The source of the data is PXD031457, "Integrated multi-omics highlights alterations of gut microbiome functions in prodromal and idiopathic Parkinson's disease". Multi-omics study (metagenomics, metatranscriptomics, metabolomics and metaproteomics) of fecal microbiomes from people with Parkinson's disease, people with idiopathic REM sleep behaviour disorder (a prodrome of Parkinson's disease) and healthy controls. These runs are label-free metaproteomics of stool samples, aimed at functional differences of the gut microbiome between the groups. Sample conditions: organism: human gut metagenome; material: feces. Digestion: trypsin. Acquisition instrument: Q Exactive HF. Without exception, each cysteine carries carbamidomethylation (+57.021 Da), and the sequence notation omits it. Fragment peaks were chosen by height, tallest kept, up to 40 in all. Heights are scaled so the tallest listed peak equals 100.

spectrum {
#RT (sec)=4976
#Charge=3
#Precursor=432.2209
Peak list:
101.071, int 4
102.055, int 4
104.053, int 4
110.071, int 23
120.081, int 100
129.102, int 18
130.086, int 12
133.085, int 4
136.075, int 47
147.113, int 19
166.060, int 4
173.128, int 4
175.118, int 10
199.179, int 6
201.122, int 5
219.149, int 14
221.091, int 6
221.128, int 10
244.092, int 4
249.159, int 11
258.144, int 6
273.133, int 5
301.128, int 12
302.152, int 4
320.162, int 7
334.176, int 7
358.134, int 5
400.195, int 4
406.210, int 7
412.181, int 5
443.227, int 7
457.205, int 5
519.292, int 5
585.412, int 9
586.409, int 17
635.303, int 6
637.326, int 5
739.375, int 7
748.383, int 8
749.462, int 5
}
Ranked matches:
1. GGENVVGYLMQK (99%)
Mods: none | Elemental formula: C56H91N15O18S | Bond coverage: 7 of 11 | Observed mass: 1293.641 Da | Order not shown by the fragments: G1-E3, G7-Y8, M10-Q11
Explained peaks:
101.071  imm. Q
102.055  imm. E
104.053  imm. M
129.102  y1-H2O
130.086  y1-NH3
136.075  imm. Y
147.113  y1
244.092  b3
258.144  y2-NH3
320.162  internal VGY
334.176  internal GYL
358.134  b4
406.210  y3
457.205  b5
519.292  y4
739.375  y6